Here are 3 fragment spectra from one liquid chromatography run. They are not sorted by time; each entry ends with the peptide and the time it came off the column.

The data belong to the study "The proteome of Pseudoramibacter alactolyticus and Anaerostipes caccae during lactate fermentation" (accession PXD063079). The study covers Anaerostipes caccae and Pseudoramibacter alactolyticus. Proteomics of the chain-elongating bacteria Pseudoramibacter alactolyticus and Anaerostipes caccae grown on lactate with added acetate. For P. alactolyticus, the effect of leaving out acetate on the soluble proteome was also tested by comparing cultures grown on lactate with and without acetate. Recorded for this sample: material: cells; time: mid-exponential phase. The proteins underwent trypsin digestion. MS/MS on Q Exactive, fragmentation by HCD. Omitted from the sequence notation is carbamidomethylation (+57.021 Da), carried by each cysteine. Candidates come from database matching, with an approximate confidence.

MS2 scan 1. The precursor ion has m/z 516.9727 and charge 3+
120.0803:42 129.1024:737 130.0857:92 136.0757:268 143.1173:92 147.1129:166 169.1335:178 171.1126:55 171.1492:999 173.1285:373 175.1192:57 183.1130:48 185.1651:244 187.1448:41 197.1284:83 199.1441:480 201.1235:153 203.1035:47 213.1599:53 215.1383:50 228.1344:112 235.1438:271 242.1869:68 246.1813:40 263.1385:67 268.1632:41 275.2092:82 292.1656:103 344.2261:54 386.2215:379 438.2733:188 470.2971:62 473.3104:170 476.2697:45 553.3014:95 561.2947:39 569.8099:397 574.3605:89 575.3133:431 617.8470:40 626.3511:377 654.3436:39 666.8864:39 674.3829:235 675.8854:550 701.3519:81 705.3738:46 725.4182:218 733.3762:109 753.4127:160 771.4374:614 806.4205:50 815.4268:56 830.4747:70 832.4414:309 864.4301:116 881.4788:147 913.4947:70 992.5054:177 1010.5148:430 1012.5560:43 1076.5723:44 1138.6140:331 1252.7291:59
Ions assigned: y1 +K (147.1129); y2 +K (275.2092); y3 +Y (438.2733); y4 +D (553.3014); y6 +SL (753.4127); y7 +Q (881.4788); y8 +E (1010.5148); y9 +K (1138.6140); y9++ (569.8099); y10++ +I (626.3511); y11++ +V (675.8854); y12++ +V (725.4182); b2 +VV (199.1441); y1-H2O (129.1024); y1-NH3 (130.0857); y8-H2O (992.5054); y9-NH3++ (561.2947); y10-NH3++ (617.8470); y11-H2O++ (666.8864); a2 (171.1492); SL-CO internal (173.1285); SL-H2O internal (183.1130); VI-CO internal (185.1651); SL internal (201.1235); VI internal (213.1599); IK internal (242.1869); YK internal (292.1656); VIKE internal (470.2971); immonium Y (136.0757)
Peptide candidates:
  VVVIKEQSLDYKK [0.99]
Recorded at 20.9 min

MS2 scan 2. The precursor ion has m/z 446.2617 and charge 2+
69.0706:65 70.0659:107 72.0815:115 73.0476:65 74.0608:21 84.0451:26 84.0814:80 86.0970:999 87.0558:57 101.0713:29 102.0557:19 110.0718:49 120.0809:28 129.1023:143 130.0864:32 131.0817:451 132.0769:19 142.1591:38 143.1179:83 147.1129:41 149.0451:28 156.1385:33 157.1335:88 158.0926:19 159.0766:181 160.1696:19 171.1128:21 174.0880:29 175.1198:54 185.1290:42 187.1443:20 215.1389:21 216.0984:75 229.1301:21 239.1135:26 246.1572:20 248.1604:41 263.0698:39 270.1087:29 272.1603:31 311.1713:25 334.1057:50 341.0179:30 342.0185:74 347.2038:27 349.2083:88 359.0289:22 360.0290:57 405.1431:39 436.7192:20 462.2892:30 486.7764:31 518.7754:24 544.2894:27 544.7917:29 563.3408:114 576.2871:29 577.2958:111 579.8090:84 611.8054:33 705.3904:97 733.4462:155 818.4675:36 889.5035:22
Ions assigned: y1 +K (147.1129); y2 +T (248.1604); y3 +T (349.2083); y4 +L (462.2892); y5 +T (563.3408); y7 +GI (733.4462); b2 +SA (159.0766); b3 +G (216.0984); y1-H2O (129.1023); y1-NH3 (130.0864); b4-H2O (311.1713); a2 (131.0817); GI-CO internal (143.1179); GI internal (171.1128); IT-CO internal (187.1443); IT internal (215.1389); GIT internal (272.1603); immonium T (74.0608); immonium K-NH3 (84.0814); immonium L/I (86.0970)
Peptide candidates:
  SAGITLTTK [0.99]
Recorded at 19.5 min

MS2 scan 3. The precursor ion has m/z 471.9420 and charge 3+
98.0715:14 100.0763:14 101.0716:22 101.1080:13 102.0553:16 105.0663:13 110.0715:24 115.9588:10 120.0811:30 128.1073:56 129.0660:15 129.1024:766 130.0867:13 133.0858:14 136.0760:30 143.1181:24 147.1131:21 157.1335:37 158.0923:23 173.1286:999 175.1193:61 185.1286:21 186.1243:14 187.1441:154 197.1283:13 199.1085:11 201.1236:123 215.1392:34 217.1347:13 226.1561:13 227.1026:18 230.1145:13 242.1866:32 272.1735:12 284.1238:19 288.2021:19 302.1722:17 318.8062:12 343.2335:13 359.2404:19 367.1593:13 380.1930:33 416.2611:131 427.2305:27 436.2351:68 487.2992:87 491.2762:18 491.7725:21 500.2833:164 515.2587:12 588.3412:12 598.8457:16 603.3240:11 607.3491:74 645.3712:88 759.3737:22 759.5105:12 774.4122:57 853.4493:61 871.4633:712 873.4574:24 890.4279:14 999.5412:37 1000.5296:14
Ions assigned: y1 +R (175.1193); y2 +I (288.2021); y3 +A (359.2404); y4 +G (416.2611); y5 +A (487.2992); y6 +T (588.3412); y7 +G (645.3712); y8 +E (774.4122); y9 +P (871.4633); y9++ (436.2351); y10++ +K (500.2833); y12++ +TL (607.3491); b2 +SI (201.1236); b3 +T (302.1722); y1-NH3 (158.0923); y9-H2O (853.4493); y9-H2O++ (427.2305); y10-H2O++ (491.2762); y10-NH3++ (491.7725); a2 (173.1286); AG-CO internal (101.0716); AG internal (129.0660); AI-CO internal (157.1335); AI internal (185.1286); IT-CO internal (187.1441); IT-H2O internal (197.1283); PE-CO internal (199.1085); IT internal (215.1392); KP internal (226.1561); PE internal (227.1026); GTA internal (230.1145); LK internal (242.1866); PEG internal (284.1238); TLK internal (343.2335); immonium K (101.1080); immonium E (102.0553)
Peptide candidates:
  SITLKPEGTAGAIR [0.99]
Recorded at 23.3 min